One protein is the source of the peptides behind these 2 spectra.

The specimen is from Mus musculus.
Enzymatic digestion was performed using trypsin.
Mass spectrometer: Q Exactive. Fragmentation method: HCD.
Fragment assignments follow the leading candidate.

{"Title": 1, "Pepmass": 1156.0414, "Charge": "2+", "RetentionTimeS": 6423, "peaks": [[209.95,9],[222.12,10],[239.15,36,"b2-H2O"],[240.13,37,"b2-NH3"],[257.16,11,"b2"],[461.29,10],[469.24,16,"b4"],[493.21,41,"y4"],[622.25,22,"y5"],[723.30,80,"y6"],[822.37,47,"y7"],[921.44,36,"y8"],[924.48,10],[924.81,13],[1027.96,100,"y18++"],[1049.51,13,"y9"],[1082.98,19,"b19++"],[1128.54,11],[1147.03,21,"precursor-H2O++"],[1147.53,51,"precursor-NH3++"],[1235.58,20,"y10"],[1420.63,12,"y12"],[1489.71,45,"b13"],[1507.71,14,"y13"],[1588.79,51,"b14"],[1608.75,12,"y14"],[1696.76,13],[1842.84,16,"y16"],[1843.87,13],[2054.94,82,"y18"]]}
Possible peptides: {"KQPDFSTSGQWQVVTEC(+57.02)EGK": 0.99}

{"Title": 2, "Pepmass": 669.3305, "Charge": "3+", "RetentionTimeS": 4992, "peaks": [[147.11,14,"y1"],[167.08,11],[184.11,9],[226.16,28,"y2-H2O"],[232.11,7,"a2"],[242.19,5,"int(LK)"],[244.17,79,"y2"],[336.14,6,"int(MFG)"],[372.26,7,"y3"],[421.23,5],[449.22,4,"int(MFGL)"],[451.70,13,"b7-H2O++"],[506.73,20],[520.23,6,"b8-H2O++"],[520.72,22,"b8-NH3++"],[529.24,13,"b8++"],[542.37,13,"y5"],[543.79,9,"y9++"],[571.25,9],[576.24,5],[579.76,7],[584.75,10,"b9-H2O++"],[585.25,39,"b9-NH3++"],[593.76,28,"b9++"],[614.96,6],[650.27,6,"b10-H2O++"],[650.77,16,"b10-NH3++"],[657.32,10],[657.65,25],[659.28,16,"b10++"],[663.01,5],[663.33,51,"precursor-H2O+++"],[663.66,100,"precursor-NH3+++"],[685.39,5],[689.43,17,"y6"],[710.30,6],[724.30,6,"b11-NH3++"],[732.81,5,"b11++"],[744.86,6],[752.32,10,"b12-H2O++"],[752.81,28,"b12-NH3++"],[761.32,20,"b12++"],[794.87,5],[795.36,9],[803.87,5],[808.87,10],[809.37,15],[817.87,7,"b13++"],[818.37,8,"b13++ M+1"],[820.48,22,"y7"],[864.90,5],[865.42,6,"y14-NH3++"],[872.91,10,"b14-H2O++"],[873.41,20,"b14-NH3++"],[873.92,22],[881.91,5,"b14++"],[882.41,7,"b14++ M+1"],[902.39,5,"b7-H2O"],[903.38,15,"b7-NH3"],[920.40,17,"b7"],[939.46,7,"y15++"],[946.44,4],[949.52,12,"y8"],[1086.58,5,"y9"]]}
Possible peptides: {"QMNQRFDHEMFGLKPK": 0.99}

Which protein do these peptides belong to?
Flavin-containing monooxygenase 5 (Fmo5, P97872).

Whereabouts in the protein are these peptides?
KQPDFSTSGQWQVVTECEGK (116-135), QMNQRFDHEMFGLKPK (260-275).

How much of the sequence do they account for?
7% of the sequence (36 out of 533 residues).